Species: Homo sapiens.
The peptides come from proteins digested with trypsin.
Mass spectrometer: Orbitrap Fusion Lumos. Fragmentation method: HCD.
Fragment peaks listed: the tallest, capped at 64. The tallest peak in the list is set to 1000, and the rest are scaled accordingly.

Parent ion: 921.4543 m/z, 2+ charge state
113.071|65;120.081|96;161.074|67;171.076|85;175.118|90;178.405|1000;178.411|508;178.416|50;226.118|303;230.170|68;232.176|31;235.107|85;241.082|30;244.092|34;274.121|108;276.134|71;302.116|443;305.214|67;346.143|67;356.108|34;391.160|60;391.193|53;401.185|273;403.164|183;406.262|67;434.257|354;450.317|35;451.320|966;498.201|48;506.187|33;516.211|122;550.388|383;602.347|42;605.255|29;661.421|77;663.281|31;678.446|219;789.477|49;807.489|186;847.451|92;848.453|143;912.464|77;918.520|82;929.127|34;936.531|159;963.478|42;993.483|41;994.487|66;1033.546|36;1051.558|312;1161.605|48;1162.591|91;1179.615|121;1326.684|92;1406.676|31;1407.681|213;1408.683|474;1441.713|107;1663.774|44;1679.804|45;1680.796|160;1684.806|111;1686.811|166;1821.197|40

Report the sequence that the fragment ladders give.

The uncharged mass of the precursor at m/z 921.4543 (2+) is 1840.894 Da.

With water plus a proton (19.018) as the starting point, the y ladder from the C-terminus reads:
y1 451.320: +432.302 = K(+304.21)
y2 550.388: +99.068 = V
y3 678.446: +128.058 = Q
y4 807.489: +129.043 = E
y5 936.531: +129.042 = E
y6 1051.558: +115.027 = D
y7 1179.615: +128.057 = Q
y8 1326.684: +147.069 = F
y9 1441.713: +115.029 = D
From the end of the y ladder to the whole peptide (MH+): 400.19 = a gap, not read here

In the b series, reading runs from the N-terminus and begins at a proton (1.007):
b ion 171.076: +170.069 = a gap, not read here
b ion 302.116: +131.040 = M
b ion 401.185: +99.069 = V
b ion 516.211: +115.026 = D
b ion 663.281: +147.070 = F

These steps get as far as [170.069]MVDFQDEEQVK[TMTpro], leaving the gaps open.

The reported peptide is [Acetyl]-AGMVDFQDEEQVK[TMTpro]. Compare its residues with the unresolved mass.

- [Acetyl]-AG: calculated 170.069, observed 170.069
Its calculated mass is 1840.884 Da, and the precursor gives 1840.894.

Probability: 99%
Peak annotations: 120.081 = imm F, 171.076 = b2, 244.092 = int. QD, 274.121 = a3, 276.134 = int. FQ, 302.116 = b3, 305.214 = whole tag, 346.143 = int. MVD, 391.160 = int. DFQ, 401.185 = b4, 403.164 = int. GMVD, 451.320 = y1, 498.201 = b5-H2O, 506.187 = int. DFQD, 516.211 = b5, 550.388 = y2, 661.421 = y3-NH3, 663.281 = b6, 678.446 = y3, 789.477 = y4-H2O, 807.489 = y4, 918.520 = y5-H2O, 936.531 = y5, 1033.546 = y6-H2O, 1051.558 = y6, 1161.605 = y7-H2O, 1162.591 = y7-NH3, 1179.615 = y7, 1326.684 = y8, 1441.713 = y9
Apparently also in the isolation window: [TMTpro]-EPAFEDITLESER (2+), giving 175.118 = y1, 391.193 = y3, 602.347 = b3, 847.451 = y7, 993.483 = b6, 1406.676 = y12